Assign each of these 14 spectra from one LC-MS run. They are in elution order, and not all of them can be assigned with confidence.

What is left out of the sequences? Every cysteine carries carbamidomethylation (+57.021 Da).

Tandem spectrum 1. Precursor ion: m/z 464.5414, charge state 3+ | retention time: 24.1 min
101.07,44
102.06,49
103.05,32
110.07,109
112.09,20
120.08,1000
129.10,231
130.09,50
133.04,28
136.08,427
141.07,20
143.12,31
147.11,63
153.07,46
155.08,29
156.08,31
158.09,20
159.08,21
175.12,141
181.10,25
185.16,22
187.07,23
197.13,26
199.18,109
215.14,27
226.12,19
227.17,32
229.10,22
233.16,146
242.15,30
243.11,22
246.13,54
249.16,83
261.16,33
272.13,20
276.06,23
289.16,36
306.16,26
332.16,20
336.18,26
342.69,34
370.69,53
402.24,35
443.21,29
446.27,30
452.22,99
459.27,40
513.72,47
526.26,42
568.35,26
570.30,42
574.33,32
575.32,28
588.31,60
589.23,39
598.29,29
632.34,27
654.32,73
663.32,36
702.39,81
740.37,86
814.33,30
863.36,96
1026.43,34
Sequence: not identified

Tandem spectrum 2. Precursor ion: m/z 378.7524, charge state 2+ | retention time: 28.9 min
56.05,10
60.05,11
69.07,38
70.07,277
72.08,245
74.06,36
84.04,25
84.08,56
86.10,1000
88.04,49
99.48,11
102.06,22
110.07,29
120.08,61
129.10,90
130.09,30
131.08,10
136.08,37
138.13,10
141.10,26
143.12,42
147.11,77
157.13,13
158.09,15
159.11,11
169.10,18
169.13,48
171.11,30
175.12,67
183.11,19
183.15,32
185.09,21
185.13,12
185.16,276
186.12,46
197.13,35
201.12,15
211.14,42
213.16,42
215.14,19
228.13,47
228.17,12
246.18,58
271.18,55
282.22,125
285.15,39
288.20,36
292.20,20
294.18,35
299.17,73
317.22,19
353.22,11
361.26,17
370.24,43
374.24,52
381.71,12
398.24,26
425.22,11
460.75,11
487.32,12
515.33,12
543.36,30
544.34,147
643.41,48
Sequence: IVGIGAVK
Chance of being right: 98%
Interpreted peaks:
| m/z | ion |
|---|---|
| 147.11 | y1 |
| 246.18 | y2 |
| 317.22 | y3 |
| 374.24 | y4 |
| 487.32 | y5 |
| 544.34 | y6 |
| 643.41 | y7 |
| 213.16 | b2 |
| 129.10 | y1-H2O |
| 130.09 | y1-NH3 |
| 228.17 | y2-H2O |
| 185.16 | a2 |
| 143.12 | int. GI-CO |
| 171.11 | int. GI |
| 228.13 | int. GIG |
| 299.17 | int. GIGA |
| 72.08 | imm(V) |
| 84.08 | imm(K-NH3) |
| 86.10 | imm(L/I) |

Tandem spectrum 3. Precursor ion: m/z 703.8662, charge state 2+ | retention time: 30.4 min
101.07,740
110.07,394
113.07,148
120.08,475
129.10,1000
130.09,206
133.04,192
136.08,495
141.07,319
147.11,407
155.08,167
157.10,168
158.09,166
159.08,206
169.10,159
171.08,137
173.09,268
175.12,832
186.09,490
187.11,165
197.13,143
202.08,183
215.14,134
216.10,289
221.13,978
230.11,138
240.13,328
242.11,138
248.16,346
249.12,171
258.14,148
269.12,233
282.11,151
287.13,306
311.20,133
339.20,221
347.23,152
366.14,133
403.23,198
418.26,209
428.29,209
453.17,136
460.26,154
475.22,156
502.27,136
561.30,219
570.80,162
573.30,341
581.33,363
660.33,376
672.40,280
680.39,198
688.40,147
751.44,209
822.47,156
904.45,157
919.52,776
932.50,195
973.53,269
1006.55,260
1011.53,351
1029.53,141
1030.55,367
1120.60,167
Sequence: NTARRGGGSFAQGK
Chance of being right: 45%
Next best: none of these (prob. 55%)
Interpreted peaks:
| m/z | ion |
|---|---|
| 147.11 | y1 |
| 403.23 | y4 |
| 1120.60 | y11 |
| 216.10 | b2 |
| 287.13 | b3 |
| 129.10 | y1-H2O |
| 130.09 | y1-NH3 |
| 187.11 | y2-NH3 |
| 269.12 | b3-H2O |
| 581.33 | b5-H2O |
| 101.07 | imm(Q) |
| 120.08 | imm(F) |

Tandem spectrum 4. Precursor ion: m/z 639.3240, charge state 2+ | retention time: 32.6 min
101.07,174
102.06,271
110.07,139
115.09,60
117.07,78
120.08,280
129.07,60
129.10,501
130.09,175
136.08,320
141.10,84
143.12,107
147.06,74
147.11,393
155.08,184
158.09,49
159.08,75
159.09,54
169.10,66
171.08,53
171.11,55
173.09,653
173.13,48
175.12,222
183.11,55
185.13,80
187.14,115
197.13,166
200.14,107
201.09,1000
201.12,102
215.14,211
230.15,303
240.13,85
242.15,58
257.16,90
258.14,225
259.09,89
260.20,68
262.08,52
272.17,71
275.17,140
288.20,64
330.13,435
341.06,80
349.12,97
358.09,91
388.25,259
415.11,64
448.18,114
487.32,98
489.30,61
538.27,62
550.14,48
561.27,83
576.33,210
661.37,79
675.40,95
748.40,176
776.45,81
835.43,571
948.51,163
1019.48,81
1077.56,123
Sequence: AEELLQTM(ox)QAK
Chance of being right: 60%
Next best: none of these (prob. 40%)
Interpreted peaks:
| m/z | ion |
|---|---|
| 147.11 | y1 |
| 835.43 | y7 |
| 948.51 | y8 |
| 1077.56 | y9 |
| 201.09 | b2 |
| 330.13 | b3 |
| 129.10 | y1-H2O |
| 130.09 | y1-NH3 |
| 200.14 | y2-H2O |
| 201.12 | y2-NH3 |
| 173.09 | a2 |
| 448.18 | int. TM(ox)QA |
| 101.07 | imm(Q) |
| 102.06 | imm(E) |

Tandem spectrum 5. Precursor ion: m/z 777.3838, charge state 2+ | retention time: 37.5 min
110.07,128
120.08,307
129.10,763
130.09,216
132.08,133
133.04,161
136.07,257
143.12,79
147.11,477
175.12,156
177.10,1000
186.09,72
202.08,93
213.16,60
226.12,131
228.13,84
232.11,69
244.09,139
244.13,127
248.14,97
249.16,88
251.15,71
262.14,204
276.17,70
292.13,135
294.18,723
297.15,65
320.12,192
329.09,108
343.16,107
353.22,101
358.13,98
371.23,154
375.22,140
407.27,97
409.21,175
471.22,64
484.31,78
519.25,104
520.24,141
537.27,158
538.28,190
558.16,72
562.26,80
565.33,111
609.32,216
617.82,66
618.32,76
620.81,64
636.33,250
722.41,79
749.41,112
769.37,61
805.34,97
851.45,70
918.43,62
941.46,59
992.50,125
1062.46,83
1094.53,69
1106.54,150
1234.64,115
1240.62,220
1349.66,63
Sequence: FEIFVPDQSQSTR
Chance of being right: 45%
Next best: none of these (prob. 55%)
Interpreted peaks:
| m/z | ion |
|---|---|
| 175.12 | y1 |
| 276.17 | y2 |
| 918.43 | y8 |
| 537.27 | b4 |
| 636.33 | b5 |
| 519.25 | b4-H2O |
| 618.32 | b5-H2O |
| 120.08 | imm(F) |

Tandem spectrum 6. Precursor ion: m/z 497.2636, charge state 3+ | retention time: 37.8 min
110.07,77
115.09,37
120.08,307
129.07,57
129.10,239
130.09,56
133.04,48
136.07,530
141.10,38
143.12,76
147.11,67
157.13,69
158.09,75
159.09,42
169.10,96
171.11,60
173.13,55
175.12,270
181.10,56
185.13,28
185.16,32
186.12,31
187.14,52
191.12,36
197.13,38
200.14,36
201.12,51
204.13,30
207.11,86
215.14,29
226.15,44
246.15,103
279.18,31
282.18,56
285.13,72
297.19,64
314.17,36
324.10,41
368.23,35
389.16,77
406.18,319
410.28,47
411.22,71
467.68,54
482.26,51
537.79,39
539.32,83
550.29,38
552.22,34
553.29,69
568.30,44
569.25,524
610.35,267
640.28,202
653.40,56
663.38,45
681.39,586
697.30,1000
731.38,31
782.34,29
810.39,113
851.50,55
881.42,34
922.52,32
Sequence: none found

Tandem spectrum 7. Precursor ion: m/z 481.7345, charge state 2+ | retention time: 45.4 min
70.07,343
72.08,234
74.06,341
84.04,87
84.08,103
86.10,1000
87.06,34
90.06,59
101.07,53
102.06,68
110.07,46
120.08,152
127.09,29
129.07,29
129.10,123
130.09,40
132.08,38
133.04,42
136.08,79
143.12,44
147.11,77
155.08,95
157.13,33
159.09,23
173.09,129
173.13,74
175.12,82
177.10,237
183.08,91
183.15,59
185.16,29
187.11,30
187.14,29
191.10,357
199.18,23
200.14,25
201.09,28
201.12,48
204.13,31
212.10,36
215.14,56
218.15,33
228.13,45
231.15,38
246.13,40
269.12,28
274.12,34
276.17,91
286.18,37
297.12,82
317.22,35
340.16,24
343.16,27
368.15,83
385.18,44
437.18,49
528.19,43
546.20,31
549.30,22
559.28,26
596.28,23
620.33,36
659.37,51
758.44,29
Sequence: EAGGACLLTA
Chance of being right: 75%
Next best: none of these (prob. 25%)
Interpreted peaks:
| m/z | ion |
|---|---|
| 90.06 | y1 |
| 191.10 | y2 |
| 201.09 | b2 |
| 546.20 | b6 |
| 286.18 | y3-H2O |
| 559.28 | y5-H2O |
| 183.08 | b2-H2O |
| 297.12 | b4-H2O |
| 368.15 | b5-H2O |
| 528.19 | b6-H2O |
| 102.06 | a1 |
| 173.09 | a2 |
| 74.06 | imm(T) |
| 84.04 | imm(E-H2O) |
| 86.10 | imm(L/I) |
| 133.04 | imm(C(cam)) |

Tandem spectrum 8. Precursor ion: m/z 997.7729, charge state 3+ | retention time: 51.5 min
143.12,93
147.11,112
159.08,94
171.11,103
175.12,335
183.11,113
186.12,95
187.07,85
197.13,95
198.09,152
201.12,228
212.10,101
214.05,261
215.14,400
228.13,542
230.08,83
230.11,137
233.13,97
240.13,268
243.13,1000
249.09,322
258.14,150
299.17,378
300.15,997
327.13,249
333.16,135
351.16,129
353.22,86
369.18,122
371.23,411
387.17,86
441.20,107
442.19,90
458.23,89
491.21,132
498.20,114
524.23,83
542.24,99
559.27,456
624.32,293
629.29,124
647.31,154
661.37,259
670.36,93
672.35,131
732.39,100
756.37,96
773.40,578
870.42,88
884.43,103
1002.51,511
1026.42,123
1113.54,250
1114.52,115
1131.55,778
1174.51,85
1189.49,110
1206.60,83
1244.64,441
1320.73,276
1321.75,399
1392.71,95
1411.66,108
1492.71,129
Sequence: unassigned

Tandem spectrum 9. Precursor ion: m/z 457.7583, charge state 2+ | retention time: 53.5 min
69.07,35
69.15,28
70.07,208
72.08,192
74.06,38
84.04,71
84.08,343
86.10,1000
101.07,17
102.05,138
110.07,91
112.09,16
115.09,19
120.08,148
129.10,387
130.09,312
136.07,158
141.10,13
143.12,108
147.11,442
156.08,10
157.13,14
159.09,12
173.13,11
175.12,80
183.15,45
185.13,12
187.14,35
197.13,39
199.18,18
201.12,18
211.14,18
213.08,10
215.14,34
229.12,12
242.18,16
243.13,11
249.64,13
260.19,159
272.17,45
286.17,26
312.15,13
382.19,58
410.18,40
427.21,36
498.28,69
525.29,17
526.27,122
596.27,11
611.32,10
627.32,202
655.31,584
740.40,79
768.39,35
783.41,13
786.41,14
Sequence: no confident match

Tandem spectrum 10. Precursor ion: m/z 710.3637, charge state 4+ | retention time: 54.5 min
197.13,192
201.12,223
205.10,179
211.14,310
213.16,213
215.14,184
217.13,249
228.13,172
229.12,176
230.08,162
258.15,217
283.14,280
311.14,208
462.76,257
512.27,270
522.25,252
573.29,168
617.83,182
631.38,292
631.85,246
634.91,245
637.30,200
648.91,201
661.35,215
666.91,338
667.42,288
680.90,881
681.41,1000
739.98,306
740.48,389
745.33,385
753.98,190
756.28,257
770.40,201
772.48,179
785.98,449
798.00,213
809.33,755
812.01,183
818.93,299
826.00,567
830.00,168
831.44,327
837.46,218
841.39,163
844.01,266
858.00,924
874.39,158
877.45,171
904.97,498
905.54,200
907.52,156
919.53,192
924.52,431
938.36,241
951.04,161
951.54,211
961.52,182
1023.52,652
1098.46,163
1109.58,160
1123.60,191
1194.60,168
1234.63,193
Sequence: unassigned

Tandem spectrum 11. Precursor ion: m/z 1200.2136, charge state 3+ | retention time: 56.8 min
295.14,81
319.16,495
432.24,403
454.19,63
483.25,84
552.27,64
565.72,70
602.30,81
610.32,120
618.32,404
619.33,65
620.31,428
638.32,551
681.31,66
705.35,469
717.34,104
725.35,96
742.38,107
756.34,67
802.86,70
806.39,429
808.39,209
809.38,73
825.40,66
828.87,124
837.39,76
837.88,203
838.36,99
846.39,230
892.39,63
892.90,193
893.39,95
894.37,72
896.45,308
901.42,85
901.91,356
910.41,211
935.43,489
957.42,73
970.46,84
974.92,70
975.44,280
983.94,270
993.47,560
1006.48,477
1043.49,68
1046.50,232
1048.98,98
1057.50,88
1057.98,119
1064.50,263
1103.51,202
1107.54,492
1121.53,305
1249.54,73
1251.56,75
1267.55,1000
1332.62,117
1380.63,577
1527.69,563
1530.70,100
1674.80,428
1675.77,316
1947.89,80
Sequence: not identified

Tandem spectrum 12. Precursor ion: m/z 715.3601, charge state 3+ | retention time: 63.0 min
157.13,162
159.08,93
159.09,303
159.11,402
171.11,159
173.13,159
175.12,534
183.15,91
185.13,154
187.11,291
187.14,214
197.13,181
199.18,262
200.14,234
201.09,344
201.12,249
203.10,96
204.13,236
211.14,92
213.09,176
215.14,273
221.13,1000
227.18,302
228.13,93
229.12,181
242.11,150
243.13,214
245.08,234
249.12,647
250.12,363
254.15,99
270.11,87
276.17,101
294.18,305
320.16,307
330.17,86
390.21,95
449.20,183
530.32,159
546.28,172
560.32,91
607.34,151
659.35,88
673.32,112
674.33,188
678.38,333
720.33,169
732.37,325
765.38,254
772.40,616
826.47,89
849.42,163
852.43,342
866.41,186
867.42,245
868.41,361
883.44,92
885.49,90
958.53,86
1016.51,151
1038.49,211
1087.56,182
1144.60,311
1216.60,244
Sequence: TEQLTNQIEAGNLWELER
Chance of being right: 85%
Next best: none of these (prob. 15%)
Interpreted peaks:
| m/z | ion |
|---|---|
| 175.12 | y1 |
| 546.28 | y4 |
| 732.37 | y5 |
| 1016.51 | y8 |
| 1216.60 | y10 |
| 213.09 | b2-H2O |
| 203.10 | a2 |
| 159.09 | imm(W) |

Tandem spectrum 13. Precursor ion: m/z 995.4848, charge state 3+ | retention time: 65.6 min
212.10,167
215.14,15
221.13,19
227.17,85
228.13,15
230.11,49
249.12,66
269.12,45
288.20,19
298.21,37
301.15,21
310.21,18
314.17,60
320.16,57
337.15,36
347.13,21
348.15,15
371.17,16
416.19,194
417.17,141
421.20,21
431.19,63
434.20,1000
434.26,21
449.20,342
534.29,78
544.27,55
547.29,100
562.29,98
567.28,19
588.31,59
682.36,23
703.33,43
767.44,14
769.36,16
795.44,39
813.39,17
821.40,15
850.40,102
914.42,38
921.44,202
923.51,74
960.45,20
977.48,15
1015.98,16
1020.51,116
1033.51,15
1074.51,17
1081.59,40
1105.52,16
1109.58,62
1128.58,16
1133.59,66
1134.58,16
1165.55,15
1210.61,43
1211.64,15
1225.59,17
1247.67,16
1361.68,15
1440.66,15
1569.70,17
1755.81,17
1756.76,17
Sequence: not identified

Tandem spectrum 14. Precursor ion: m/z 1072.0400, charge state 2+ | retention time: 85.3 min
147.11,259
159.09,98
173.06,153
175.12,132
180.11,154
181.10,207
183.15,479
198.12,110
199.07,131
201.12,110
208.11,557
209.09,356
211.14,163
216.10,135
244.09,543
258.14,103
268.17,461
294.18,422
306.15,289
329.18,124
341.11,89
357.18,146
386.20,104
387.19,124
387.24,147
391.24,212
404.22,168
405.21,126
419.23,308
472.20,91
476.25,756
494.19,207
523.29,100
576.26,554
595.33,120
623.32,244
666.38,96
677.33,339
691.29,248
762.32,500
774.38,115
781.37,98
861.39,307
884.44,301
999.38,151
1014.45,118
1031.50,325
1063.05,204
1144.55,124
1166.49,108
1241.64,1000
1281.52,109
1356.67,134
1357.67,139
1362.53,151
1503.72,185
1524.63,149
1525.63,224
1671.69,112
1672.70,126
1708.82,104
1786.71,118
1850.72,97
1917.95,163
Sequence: no confident match

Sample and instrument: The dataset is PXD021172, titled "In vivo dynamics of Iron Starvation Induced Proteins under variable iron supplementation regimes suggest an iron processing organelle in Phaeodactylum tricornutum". Origin (species): Phaeodactylum tricornutum. The sample: material: cells. Proteins were digested with trypsin. Analysis was carried out on Q Exactive Plus.